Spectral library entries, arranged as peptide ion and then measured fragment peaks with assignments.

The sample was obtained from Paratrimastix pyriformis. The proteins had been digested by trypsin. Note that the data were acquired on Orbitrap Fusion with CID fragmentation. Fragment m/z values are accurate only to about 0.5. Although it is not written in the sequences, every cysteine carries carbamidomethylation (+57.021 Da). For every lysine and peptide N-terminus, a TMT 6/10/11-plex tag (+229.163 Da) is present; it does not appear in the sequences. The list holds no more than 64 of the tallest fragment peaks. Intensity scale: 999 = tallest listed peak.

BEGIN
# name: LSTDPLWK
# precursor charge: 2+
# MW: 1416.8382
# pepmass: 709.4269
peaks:
  230.3 = 48
  315.3 = 25 [a(1)]
  343.3 = 66 [b(1)]
  376.3 = 89 [y(1)]
  430.4 = 28 [b(2)]
  513.4 = 10 [b(3)-18]
  531.4 = 24 [b(3)]
  549.3 = 17
  562.3 = 78 [y(2)]
  574.3 = 11
  602.2 = 10
  628.3 = 22 [b(4)-18]
  631.5 = 11
  645.2 = 14
  646.4 = 952 [b(4)]
  647.5 = 62 [b(4) iso1]
  651.7 = 12
  675.5 = 15 [y(3)]
  687.3 = 24
  688.4 = 18
  691.5 = 13
  693.6 = 22
  700.5 = 86 [p-18^2]
  738.4 = 22
  739.1 = 14
  754.4 = 14
  770.6 = 17
  771.8 = 43
  772.6 = 999 [y(4)]
  792.8 = 12
  816.5 = 12
  820.4 = 10
  828.5 = 12
  856.5 = 48 [b(6)]
  859.1 = 11
  887.5 = 31 [y(5)]
  988.6 = 24 [y(6)]
  1014.6 = 12
  1042.7 = 49 [b(7)]
  1075.7 = 102 [y(7)]
  1188.8 = 28
  1259.9 = 22
  1260.9 = 26
  1262.0 = 52
  1262.9 = 53
  1264.0 = 38
END
Match probability: 99%

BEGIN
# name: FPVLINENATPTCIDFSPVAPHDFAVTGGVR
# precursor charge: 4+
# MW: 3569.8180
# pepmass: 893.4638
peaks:
  377.4 = 18
  400.6 = 17
  521.9 = 48
  573.5 = 52 [b(3)]
  574.5 = 20 [b(3) iso1]
  578.1 = 20
  578.9 = 43
  605.4 = 18
  606.0 = 24
  614.3 = 207
  615.1 = 202
  642.8 = 28
  656.4 = 100
  665.1 = 240 [b(10)^2]
  686.5 = 103 [b(4)]
  687.5 = 36 [b(4) iso1]
  711.8 = 18
  712.5 = 20
  742.7 = 21
  748.8 = 312 [y(21)^3]
  750.0 = 28
  755.4 = 28 [y(15)^2]
  756.5 = 16
  782.1 = 65
  782.7 = 40
  783.4 = 18
  799.5 = 127 [b(5)]
  800.6 = 93
  829.2 = 32 [y(16)^2]
  838.4 = 17
  844.4 = 28
  871.9 = 23
  880.7 = 57
  885.0 = 230
  886.4 = 19
  913.7 = 42 [b(6)]
  919.9 = 25
  925.2 = 25
  943.3 = 40
  1022.9 = 20
  1023.5 = 25
  1042.8 = 33 [b(7)]
  1058.4 = 20
  1066.2 = 22
  1073.9 = 50
  1113.5 = 42
  1122.8 = 999
  1124.5 = 20
  1155.8 = 25 [y(11)]
  1156.7 = 38 [b(8)]
  1157.8 = 23 [b(8) iso1]
  1172.9 = 143 [y(22)^2]
  1173.6 = 138
  1174.4 = 32
  1199.6 = 17
  1208.3 = 40 [y(23)^2]
  1209.1 = 32
  1227.7 = 26 [b(9)]
  1257.4 = 25 [b(21)^2]
  1265.6 = 30
  1266.4 = 33
  1328.9 = 51 [b(10)]
  1330.0 = 55
  1331.0 = 19
END
Match probability: 99%

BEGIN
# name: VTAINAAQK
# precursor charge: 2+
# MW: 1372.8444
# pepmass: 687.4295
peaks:
  229.6 = 35
  230.2 = 390
  301.4 = 216 [a(1)]
  329.3 = 363 [b(1)]
  376.3 = 278 [y(1)]
  377.3 = 26 [y(1) iso1]
  386.2 = 88
  412.3 = 27 [b(2)-18]
  430.3 = 248 [b(2)]
  447.4 = 20
  457.3 = 43
  473.2 = 56
  483.3 = 58 [b(3)-18]
  486.4 = 28 [y(2)-18]
  487.3 = 54 [y(2)-17]
  501.3 = 454 [b(3)]
  502.2 = 51 [b(3) iso1]
  504.4 = 240 [y(2)]
  540.4 = 31
  575.3 = 333 [y(3)]
  576.3 = 27 [y(3) iso1]
  586.4 = 60 [a(4)]
  604.4 = 47
  608.7 = 34
  609.8 = 60
  614.4 = 461 [b(4)]
  615.4 = 45 [b(4) iso1]
  631.4 = 24
  646.4 = 293 [y(4)]
  655.4 = 486
  656.4 = 71
  665.2 = 240
  666.3 = 24
  670.0 = 42
  678.8 = 930 [p-18^2]
  728.5 = 279 [b(5)]
  729.6 = 29 [b(5) iso1]
  743.3 = 61
  759.6 = 39
  760.4 = 649 [y(5)]
  761.5 = 40 [y(5) iso1]
  770.4 = 65
  771.3 = 40
  799.5 = 305 [b(6)]
  870.6 = 265 [b(7)]
  873.6 = 371 [y(6)]
  887.5 = 30
  927.5 = 20
  944.6 = 338 [y(7)]
  970.6 = 32 [a(8)]
  998.8 = 250 [b(8)]
  1016.7 = 80
  1027.5 = 22
  1028.5 = 31 [y(8)-17]
  1045.8 = 999 [y(8)]
  1144.7 = 157
  1200.8 = 28
  1201.8 = 51
  1215.9 = 93
  1216.9 = 127
  1217.9 = 190
  1218.9 = 537
  1219.8 = 221
  1220.7 = 47
END
Match probability: 99%

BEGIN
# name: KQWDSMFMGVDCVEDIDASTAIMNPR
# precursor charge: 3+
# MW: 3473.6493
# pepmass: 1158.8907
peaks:
  508.9 = 444 [b(4)^2]
  517.3 = 148 [y(4)]
  552.1 = 82
  630.3 = 131 [y(5)]
  691.4 = 201 [b(7)^2]
  692.6 = 80
  757.4 = 143
  785.5 = 402 [b(9)^2 or y(7)-17]
  786.2 = 124
  802.4 = 109 [y(7)]
  803.3 = 80
  835.1 = 425 [b(10)^2]
  889.5 = 278 [y(8)]
  892.8 = 980 [b(11)^2]
  958.6 = 111
  960.5 = 382 [y(9)]
  961.4 = 142 [y(9) iso1]
  972.7 = 293 [b(12)^2]
  973.5 = 121
  976.6 = 130
  1016.6 = 131 [b(4)]
  1018.5 = 78
  1022.3 = 356 [b(13)^2]
  1030.7 = 82
  1075.6 = 491 [y(10)]
  1076.6 = 188 [y(10) iso1]
  1086.6 = 428 [b(14)^2]
  1112.8 = 109
  1121.3 = 92 [y(20)^2]
  1144.3 = 999 [b(15)^2]
  1147.5 = 197
  1188.7 = 193 [y(11)]
  1189.6 = 101 [y(11) iso1]
  1201.0 = 311 [b(16)^2]
  1234.7 = 87 [b(6)]
  1258.6 = 480 [b(17)^2]
  1259.3 = 232
  1293.4 = 102
  1294.3 = 117
  1303.7 = 82 [y(12)]
  1304.7 = 181
  1337.5 = 178 [b(19)^2]
  1379.2 = 87
  1381.8 = 133 [b(7)]
  1382.9 = 119 [b(7) iso1]
  1414.2 = 115 [b(21)-18^2]
  1415.0 = 229
  1423.3 = 146 [b(21)^2]
  1424.1 = 95
  1432.8 = 391 [y(13)]
  1433.8 = 181 [y(13) iso1]
  1434.7 = 86
  1479.7 = 262 [b(22)^2]
  1480.6 = 245
  1513.0 = 82 [b(8)]
  1531.8 = 96 [y(14)]
  1545.6 = 243 [b(23)^2]
  1602.6 = 174 [b(24)^2]
  1603.3 = 112
  1669.0 = 101 [b(10)]
  1691.8 = 197 [y(15)]
  1692.8 = 119 [y(15) iso1]
  1807.0 = 251
  1963.0 = 77 [y(18)]
END
Match probability: 99%